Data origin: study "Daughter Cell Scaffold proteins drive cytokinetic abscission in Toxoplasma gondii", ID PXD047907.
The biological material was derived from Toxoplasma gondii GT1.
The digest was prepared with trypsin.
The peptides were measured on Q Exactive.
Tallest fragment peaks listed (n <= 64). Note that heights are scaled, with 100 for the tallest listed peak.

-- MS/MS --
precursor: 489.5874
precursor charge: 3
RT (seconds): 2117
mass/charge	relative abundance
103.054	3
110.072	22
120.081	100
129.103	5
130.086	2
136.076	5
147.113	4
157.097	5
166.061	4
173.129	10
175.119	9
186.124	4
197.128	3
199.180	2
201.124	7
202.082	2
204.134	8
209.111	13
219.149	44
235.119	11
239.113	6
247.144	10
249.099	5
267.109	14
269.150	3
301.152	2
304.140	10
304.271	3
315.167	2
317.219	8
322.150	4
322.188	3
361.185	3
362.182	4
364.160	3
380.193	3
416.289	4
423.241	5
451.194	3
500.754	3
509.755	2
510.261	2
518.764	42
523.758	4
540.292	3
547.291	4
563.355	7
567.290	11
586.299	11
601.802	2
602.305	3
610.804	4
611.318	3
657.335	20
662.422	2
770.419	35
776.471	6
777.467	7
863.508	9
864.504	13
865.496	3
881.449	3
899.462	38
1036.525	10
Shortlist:
  FVSPHELAYTFR 0.99
Modifications: none | Chemical formula: C70H99N17O18 | Taxon: Toxoplasma gondii | Neutral mass: 1465.740 Da
Interpreted peaks: 120.081 Imm-F, 219.149 a2, 518.764 y8++, 899.462 y7, 770.419 y6, 110.072 Imm-H, 657.335 y5, 267.109 int HE, 235.119 int PH, 567.290 y9++, 586.299 y4, 1036.525 y8, 247.144 b2, 304.140 int SPH-H2O, 175.119 y1, 239.113 int HE-CO, 249.099 int HE-H2O, 136.076 Imm-Y, 362.182 int HEL-H2O, 322.150 int SPH, 610.804 y10++, 380.193 int HEL, 451.194 int SPHE, 322.188 y2, 881.449 b8, 602.305 y10-H2O++ iso1, 364.160 int PHE, 510.261 y8-H2O++ iso1, 601.802 y10-H2O++, 509.755 y8-H2O++
Apparently also in the isolation window: ISNVFVIGK/2 at m/z 488.80, with 147.113 y1, 201.124 b2, 204.134 y2, 315.167 b3, 317.219 y3, 416.289 y4, 563.355 y5, 662.422 y6, 776.471 y7